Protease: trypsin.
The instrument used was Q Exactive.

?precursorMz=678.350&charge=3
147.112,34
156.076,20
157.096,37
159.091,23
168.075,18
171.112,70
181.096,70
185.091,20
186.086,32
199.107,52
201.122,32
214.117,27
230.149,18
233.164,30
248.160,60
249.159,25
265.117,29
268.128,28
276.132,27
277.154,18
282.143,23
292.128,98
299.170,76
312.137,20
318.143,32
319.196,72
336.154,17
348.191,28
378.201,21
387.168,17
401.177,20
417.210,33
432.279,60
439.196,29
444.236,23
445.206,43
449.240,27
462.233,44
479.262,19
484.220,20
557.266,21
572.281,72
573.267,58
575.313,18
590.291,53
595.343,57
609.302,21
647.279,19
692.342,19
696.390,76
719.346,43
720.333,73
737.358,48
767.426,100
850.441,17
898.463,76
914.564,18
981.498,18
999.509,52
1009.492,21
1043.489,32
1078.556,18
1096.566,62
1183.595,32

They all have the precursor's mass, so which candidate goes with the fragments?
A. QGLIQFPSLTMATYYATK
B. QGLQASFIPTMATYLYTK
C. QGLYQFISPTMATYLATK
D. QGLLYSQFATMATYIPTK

QGLYQFISPTMATYLATK (C).

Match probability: 99%
Labelled peaks: 147.11 -> y1, 248.16 -> y2, 319.20 -> y3, 432.28 -> y4, 595.34 -> y5, 696.39 -> y6, 767.43 -> y7, 898.46 -> y8, 999.51 -> y9, 1096.57 -> y10, 1183.60 -> y11, 186.09 -> b2, 299.17 -> b3, 462.23 -> b4, 590.29 -> b5, 737.36 -> b6, 850.44 -> b7, 230.15 -> y2-H2O, 981.50 -> y9-H2O, 1078.56 -> y10-H2O, 168.08 -> b2-H2O, 282.14 -> b3-NH3, 445.21 -> b4-NH3, 572.28 -> b5-H2O, 573.27 -> b5-NH3, 719.35 -> b6-H2O, 720.33 -> b6-NH3, 157.10 -> internal SP-CO, 171.11 -> internal GL, 181.10 -> internal PT-H2O, 185.09 -> internal SP, 199.11 -> internal PT, 201.12 -> internal IS, 249.16 -> internal LY-CO, 265.12 -> internal TY, 276.13 -> internal QF, 277.15 -> internal LY, 292.13 -> internal YQ, 318.14 -> internal ATY-H2O, 336.15 -> internal ATY, 348.19 -> internal FIS, 378.20 -> internal TYL, 439.20 -> internal YQF, 449.24 -> internal ATYL